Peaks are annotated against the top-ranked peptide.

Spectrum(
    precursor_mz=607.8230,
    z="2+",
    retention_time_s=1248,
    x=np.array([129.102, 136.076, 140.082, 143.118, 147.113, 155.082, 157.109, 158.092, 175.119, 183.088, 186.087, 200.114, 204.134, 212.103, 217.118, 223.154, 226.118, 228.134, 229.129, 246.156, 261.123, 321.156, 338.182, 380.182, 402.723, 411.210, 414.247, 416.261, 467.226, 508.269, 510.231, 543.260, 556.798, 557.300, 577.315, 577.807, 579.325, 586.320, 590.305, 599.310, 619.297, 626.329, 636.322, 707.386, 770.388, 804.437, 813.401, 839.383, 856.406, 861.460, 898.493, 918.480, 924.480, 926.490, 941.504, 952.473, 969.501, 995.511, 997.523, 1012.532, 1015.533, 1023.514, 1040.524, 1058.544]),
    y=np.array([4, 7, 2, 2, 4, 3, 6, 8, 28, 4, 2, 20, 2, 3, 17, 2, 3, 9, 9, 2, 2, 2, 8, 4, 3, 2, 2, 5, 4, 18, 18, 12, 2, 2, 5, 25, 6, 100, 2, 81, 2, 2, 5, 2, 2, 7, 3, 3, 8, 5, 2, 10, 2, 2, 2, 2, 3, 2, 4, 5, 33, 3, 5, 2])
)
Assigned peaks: 175.119 is y1, 246.156 is y2, 416.261 is y4, 579.325 is y5, 707.386 is y6, 804.437 is y7, 402.723 is y7^2+, 861.460 is y8, 918.480 is y9, 1015.533 is y10, 200.114 is b1, 411.210 is b4, 636.322 is b6, 856.406 is b8, 1040.524 is b10, 157.109 is y1-H2O, 158.092 is y1-NH3, 229.129 is y2-NH3, 619.297 is b6-NH3, 839.383 is b8-NH3, 1012.532 is a10, 599.310 is p-NH3^2+, 155.082 is internal PG, 212.103 is internal PGG, 226.118 is internal PQ, 136.076 is imm. Y
First choice: [+43.0058]-RPGGPQYGIAR
Reliability: almost certain
Mods: carbamylation on the N-terminus
Elemental formula: C52H83N19O15
Theoretical neutral mass: 1213.6316 Da
Precursor mass error: -0.1 ppm
Matched intensity: 49%
Backbone bonds with an ion: 10 of 10
Observed mass: 1213.631 Da
Order taken from the database: none

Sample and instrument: Material from Homo sapiens was analysed. Conditions of this sample: clinical group: histologically normal; time: adult; material: monocytes; extract: basic reversed-phase peptide fractionation; method: basic reversed-phase fractionation, LTQ Orbitrap Elite; fraction: 23. Protein cleavage by trypsin. The fragments were produced by HCD.